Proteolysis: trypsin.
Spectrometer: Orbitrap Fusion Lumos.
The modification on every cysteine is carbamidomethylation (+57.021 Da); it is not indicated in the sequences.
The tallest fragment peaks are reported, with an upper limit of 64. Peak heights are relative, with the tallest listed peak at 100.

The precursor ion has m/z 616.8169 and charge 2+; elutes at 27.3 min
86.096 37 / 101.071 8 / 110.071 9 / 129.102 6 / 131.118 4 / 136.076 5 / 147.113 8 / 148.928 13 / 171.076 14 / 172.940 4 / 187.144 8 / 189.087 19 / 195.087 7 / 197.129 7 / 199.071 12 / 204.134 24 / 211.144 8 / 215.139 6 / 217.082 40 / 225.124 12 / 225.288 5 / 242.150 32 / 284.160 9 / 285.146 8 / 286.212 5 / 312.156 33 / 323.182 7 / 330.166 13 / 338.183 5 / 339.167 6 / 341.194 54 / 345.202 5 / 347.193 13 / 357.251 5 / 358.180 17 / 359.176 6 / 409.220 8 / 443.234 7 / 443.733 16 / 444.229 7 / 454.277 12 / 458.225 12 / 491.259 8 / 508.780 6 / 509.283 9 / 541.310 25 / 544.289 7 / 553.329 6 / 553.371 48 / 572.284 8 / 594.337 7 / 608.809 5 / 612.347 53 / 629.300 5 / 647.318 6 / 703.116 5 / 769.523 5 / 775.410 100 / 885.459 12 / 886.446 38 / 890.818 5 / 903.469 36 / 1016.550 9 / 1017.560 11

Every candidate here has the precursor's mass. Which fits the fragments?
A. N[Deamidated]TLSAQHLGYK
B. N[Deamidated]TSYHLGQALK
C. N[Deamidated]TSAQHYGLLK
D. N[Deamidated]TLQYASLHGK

D
Looking at matched b and y ions, we get 6 for A, 4 for B, 4 for C and 13 for D.

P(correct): 0.98
What each peak is: 775.410 -> y7 | 341.194 -> y3 | 612.347 -> y6 | 217.082 -> b2 | 886.446 -> y8-NH3 | 86.096 -> immonium L/I | 903.469 -> y8 | 312.156 -> b3-H2O | 242.150 -> int. LQ | 541.310 -> y5 | 204.134 -> y2 | 189.087 -> a2 | 330.166 -> b3 | 199.071 -> b2-H2O | 454.277 -> y4 | 885.459 -> y8-H2O | 458.225 -> b4 | 1017.560 -> y9 M+1 | 1016.550 -> y9 | 110.071 -> immonium H | 101.071 -> immonium Q | 187.144 -> int. TL-CO | 147.113 -> y1 | 409.220 -> int. ASLH | 197.129 -> int. TL-H2O | 323.182 -> y3-H2O | 443.234 -> y8-H2O++ | 195.087 -> int. HG | 594.337 -> y6-H2O | 129.102 -> y1-H2O | 508.780 -> y9++ | 215.139 -> int. TL | 136.076 -> immonium Y | 338.183 -> int. SLH